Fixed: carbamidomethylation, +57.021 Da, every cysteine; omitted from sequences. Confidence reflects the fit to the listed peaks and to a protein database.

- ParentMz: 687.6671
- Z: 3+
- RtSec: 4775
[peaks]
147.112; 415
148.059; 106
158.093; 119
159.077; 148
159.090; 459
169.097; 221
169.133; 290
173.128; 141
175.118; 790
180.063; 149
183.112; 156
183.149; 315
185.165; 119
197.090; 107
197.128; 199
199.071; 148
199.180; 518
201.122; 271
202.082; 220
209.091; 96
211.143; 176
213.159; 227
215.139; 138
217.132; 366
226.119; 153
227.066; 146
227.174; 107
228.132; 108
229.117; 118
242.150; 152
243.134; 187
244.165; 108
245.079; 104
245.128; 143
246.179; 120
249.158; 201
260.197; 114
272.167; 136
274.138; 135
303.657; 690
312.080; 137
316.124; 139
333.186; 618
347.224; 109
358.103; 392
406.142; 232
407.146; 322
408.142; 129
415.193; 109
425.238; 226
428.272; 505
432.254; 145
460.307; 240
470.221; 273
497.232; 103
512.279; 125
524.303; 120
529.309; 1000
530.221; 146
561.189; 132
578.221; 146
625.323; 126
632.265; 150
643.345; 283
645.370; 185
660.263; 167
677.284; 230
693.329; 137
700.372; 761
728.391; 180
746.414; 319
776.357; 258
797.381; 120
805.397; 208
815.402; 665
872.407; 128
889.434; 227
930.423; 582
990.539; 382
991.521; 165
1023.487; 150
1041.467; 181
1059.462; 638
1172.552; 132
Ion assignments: [(175.118, "y1"), (333.186, "y3"), (432.254, "y4"), (529.309, "y5"), (643.345, "y6"), (700.372, "y7"), (815.402, "y8"), (930.423, "y9"), (1059.462, "y10"), (1172.552, "y11"), (578.221, "b5"), (677.284, "b6"), (776.357, "b7"), (889.434, "b8"), (158.093, "y1-NH3"), (512.279, "y5-NH3"), (797.381, "y8-H2O"), (1041.467, "y10-H2O"), (561.189, "b5-NH3"), (660.263, "b6-NH3"), (872.407, "b8-NH3"), (316.124, "int. SNN"), (415.193, "int. SNNV")]
Candidates, best first:
#1 FDSNNVVLIEDN[Deamidated]GNPVGTR (prob. 0.99)
Formula: C87H137N25O33
Mass error: -0.8 ppm
Intensity explained: 38%
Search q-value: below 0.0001
Protein match: Large ribosomal subunit protein uL14m (MRPL14, Q6P1L8)
Location: 100-118
Taxon: Homo sapiens
Observed mass: 2059.979 Da
Residues the ladder does not order: F1-N5, G17-T18

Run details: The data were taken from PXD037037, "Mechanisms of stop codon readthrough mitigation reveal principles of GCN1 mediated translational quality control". The study covers Caenorhabditis elegans and Homo sapiens. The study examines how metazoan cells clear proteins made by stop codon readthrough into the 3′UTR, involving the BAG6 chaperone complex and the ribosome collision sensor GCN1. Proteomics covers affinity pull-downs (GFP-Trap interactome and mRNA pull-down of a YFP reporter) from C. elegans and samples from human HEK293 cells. Proteins were proteolysed with trypsin. Recorded with HCD fragmentation (instrument: Q Exactive HF).